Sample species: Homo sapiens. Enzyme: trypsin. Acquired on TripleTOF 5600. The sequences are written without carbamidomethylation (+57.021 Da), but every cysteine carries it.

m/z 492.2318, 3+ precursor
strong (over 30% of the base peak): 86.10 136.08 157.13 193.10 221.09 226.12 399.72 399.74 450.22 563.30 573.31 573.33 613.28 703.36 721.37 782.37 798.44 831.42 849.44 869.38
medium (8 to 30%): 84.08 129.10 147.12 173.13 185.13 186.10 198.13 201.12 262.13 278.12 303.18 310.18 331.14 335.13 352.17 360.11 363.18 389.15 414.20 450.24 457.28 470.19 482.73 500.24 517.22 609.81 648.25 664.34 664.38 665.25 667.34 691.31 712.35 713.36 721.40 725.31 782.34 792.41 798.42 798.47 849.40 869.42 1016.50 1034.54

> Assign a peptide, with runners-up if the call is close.
GYGYGQGAGTLSTDK
Probability: 0.99

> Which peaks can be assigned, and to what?
86.10 Imm-L/I; 129.10 y1-H2O; 136.08 Imm-Y; 193.10 a2; 221.09 b2; 262.13 y2; 278.12 b3; 363.18 y3; 450.22 y4; 563.30 y5; 664.34 y6; 665.25 b7-H2O; 703.36 y7-H2O; 721.37 y7; 792.41 y8; 831.42 y9-H2O; 849.44 y9; 1016.50 y11-H2O

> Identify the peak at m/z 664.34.
For m/z 664.34, the assignment is y6: the last 6 residues (TLSTDK), charge 1+.

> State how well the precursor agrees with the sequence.
m/z calculated: 492.2318. Resulting error: 0.0 ppm.

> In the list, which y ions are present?
y2, y3, y4, y5, y6, y7, y8 and y9.